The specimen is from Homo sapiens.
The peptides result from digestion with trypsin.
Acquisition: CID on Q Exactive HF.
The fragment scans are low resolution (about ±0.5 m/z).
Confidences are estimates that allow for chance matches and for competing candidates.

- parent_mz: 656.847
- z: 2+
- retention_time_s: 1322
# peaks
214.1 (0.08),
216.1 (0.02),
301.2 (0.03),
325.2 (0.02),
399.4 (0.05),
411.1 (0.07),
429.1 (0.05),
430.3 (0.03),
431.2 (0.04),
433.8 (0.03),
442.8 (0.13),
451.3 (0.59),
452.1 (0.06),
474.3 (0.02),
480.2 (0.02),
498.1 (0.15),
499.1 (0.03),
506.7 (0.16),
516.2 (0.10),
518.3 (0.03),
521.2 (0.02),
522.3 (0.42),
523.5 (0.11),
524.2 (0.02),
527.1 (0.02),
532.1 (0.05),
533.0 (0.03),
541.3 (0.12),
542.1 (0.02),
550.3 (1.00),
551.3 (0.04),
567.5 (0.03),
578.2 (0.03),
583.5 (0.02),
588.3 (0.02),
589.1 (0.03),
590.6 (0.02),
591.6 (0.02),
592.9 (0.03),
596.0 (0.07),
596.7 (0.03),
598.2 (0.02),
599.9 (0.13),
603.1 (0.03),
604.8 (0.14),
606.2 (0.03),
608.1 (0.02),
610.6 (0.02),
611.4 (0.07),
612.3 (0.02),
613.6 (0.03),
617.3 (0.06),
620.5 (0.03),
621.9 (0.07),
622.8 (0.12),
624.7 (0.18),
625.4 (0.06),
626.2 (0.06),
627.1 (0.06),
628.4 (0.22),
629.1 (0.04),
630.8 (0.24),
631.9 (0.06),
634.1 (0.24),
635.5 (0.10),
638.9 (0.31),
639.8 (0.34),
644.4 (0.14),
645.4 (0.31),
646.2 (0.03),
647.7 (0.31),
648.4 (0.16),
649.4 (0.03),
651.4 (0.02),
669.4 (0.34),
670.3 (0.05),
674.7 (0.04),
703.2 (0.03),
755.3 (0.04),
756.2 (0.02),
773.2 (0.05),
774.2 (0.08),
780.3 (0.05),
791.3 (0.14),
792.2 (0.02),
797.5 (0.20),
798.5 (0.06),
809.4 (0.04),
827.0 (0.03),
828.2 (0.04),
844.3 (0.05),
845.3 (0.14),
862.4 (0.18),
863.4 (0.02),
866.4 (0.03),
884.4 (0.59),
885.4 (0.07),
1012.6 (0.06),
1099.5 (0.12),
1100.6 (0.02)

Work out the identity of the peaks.
451.3 (y1 +K(tmtpro)); 522.3 (y2 +A); 669.4 (y3 +M(ox)); 797.5 (y4 +Q); 884.4 (y5 +S); 442.8 (y5²⁺); 1012.6 (y6 +Q); 506.7 (y6²⁺); 1099.5 (y7 +S); 550.3 (y7²⁺); 599.9 (y8²⁺ +V); 214.1 (b2 +NV); 301.2 (b3 +S); 429.1 (b4 +Q); 516.2 (b5 +S); 644.4 (b6 +Q); 791.3 (b7 +M(ox)); 862.4 (b8 +A); 541.3 (y7-H2O²⁺); 411.1 (b4-H2O); 626.2 (b6-H2O); 844.3 (b8-H2O); 845.3 (b8-NH3); 647.7 (prec-H2O²⁺); 452.1 (y1 iso1); 670.3 (y3 iso1); 792.2 (b7 iso1); 798.5 (y4 iso1); 863.4 (b8 iso1); 885.4 (y5 iso1); 1100.6 (y7 iso1)

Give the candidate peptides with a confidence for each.
#1 NVSQSQM(ox)AK(tmtpro) 99%

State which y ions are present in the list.
y1, y2, y3, y4, y5, y6, y7 and y8.

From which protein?
Signal recognition particle subunit SRP54 (SRP54, P61011), residues 449 to 457.

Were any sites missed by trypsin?
The peptide contains none.